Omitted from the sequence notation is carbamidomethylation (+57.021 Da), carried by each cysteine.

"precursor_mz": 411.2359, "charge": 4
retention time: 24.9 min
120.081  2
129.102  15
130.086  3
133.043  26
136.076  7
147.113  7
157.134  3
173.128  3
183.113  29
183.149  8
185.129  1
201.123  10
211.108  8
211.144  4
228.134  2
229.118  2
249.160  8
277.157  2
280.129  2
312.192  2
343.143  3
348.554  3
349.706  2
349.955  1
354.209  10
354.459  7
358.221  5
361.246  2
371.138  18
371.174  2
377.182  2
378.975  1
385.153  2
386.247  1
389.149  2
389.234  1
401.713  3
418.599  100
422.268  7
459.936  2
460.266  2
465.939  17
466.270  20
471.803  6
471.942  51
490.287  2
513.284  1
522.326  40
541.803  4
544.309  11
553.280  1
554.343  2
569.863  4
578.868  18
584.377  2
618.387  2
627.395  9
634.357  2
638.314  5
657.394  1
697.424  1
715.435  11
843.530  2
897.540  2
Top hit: EVCPLTVKPKETIK
Estimated probability: 0.99
Modifications: only the fixed ones
Elemental formula: C73H128N18O22S
Calculated mass: 1640.9171 Da
Error: -1.6 ppm
Matched intensity: 73%
Cleavages seen: 12 of 13
Order not fixed by the main ion series: T12-I13
Annotated peaks:
* 129.102 = y1-H2O
* 130.086 = y1-NH3
* 133.043 = imm C(cam)
* 147.113 = y1
* 183.149 = internal-PL-CO
* 201.123 = a2
* 211.108 = b2-H2O
* 211.144 = internal-PL
* 229.118 = b2
* 312.192 = internal-PLT
* 348.554 = y9+++
* 349.706 = y6-NH3++
* 354.209 = y12++++
* 354.459 = y12++++ 13C
* 358.221 = y6++
* 361.246 = y3
* 371.138 = b3-H2O
* 371.174 = internal-CPL
* 378.975 = y13++++
* 386.247 = y10+++
* 389.149 = b3
* 418.599 = y11+++
* 422.268 = y7++
* 471.803 = y8++
* 471.942 = y12+++
* 490.287 = y4
* 522.326 = y9++
* 569.863 = y10-H2O++
* 578.868 = y10++
* 618.387 = y5
* 627.395 = y11++
* 697.424 = y6-H2O
* 715.435 = y6
* 843.530 = y7

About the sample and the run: Peptide fragmentation: HCD. No biological sample was used; the peptides were synthesised.